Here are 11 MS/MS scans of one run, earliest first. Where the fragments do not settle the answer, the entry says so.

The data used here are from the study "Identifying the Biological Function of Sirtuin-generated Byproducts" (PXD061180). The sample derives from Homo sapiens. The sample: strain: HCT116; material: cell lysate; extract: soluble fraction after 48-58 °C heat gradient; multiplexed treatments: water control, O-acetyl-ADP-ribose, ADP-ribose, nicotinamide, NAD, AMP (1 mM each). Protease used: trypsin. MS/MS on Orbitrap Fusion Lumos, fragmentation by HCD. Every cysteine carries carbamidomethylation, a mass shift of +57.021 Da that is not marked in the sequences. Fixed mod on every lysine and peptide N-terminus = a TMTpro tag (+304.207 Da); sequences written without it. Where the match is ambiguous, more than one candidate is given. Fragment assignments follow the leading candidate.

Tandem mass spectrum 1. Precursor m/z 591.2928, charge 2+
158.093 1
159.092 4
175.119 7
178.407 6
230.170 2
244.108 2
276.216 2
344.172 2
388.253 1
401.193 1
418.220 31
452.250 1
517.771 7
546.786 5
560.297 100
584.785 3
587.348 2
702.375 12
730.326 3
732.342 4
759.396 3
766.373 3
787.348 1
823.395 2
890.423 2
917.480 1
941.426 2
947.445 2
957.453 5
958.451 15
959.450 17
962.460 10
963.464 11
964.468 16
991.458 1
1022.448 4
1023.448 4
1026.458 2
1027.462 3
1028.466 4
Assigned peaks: -
Putative peptide: no confident match

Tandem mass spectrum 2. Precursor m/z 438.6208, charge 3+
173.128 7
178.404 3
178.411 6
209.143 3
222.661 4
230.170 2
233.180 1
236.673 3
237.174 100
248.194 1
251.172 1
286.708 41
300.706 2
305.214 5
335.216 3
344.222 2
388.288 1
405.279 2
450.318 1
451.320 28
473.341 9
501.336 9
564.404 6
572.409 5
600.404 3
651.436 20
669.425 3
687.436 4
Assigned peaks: -
Putative peptide: unknown

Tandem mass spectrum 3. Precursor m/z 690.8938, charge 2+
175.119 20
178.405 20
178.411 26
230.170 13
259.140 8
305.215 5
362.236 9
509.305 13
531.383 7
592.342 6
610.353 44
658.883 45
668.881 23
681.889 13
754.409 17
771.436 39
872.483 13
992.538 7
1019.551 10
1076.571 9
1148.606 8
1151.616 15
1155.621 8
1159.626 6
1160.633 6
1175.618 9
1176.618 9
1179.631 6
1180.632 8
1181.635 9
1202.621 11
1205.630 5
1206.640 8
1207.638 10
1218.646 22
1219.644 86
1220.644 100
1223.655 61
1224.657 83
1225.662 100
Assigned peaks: -
Putative peptide: not identified

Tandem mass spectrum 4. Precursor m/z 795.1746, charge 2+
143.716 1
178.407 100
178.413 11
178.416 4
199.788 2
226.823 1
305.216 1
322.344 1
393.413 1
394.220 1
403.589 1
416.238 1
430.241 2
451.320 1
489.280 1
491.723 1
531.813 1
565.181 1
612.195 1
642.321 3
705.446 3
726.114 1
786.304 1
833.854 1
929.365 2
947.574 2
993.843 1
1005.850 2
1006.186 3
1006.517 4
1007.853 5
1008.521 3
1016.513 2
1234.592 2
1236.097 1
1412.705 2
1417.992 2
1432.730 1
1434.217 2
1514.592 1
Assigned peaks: -
Putative peptide: unidentified

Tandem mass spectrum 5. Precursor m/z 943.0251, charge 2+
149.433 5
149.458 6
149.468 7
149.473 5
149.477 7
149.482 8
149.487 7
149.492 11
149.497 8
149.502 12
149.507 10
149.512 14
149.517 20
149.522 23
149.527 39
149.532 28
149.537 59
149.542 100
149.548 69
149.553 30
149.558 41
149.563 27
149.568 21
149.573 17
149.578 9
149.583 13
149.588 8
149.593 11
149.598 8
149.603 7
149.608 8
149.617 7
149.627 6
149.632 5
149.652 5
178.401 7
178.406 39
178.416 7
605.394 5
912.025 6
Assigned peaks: -
Putative peptide: not identified

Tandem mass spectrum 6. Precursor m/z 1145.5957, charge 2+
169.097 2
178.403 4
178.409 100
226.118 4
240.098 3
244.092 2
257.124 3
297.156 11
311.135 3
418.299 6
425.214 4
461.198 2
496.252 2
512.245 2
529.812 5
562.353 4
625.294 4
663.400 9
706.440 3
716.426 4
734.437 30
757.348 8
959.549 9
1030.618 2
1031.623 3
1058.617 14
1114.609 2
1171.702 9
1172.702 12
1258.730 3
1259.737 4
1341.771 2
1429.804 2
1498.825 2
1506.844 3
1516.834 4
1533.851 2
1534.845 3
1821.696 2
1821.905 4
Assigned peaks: -
Putative peptide: no reliable match

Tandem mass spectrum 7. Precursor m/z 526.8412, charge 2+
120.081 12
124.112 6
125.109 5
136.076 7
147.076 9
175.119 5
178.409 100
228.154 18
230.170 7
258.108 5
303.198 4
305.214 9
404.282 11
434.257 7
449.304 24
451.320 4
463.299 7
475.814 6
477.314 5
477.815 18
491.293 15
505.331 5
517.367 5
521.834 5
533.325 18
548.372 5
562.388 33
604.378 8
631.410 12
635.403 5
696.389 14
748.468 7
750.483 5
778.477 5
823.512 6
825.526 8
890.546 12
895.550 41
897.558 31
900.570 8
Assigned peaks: -
Putative peptide: no reliable match

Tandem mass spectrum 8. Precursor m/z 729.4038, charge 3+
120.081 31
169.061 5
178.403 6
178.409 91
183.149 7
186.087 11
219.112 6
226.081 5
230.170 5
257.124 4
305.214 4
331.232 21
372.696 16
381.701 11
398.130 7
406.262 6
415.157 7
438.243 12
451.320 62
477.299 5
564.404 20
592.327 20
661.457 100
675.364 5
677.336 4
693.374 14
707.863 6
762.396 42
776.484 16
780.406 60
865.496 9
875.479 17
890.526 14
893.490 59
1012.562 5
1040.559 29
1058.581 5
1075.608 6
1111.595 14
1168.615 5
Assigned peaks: -
Putative peptide: unknown

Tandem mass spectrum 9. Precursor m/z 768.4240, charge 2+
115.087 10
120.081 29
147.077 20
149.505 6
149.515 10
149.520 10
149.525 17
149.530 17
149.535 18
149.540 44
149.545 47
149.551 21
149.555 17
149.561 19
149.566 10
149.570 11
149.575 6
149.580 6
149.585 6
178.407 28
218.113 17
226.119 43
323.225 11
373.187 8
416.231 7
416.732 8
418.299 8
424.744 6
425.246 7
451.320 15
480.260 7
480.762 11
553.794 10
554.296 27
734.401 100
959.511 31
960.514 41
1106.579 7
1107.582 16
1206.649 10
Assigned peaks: -
Putative peptide: no peptide assigned

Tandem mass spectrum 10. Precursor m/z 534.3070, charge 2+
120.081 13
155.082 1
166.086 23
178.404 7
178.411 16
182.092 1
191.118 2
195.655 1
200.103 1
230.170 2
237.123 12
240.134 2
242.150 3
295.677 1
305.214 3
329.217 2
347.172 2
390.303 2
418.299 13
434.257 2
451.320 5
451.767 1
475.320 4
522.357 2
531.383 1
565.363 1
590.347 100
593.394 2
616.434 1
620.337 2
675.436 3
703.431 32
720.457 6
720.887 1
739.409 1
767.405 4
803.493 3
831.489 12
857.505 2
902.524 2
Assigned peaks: -
Putative peptide: no reliable match

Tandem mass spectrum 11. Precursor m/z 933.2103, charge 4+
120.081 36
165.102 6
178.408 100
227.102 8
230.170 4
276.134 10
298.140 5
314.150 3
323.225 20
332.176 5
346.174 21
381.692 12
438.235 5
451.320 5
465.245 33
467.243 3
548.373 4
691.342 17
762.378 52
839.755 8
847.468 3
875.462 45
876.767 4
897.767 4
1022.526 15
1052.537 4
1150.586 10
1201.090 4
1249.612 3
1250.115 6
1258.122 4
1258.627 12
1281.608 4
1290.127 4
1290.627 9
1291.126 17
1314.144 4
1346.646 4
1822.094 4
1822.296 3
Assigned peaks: -
Putative peptide: no peptide assigned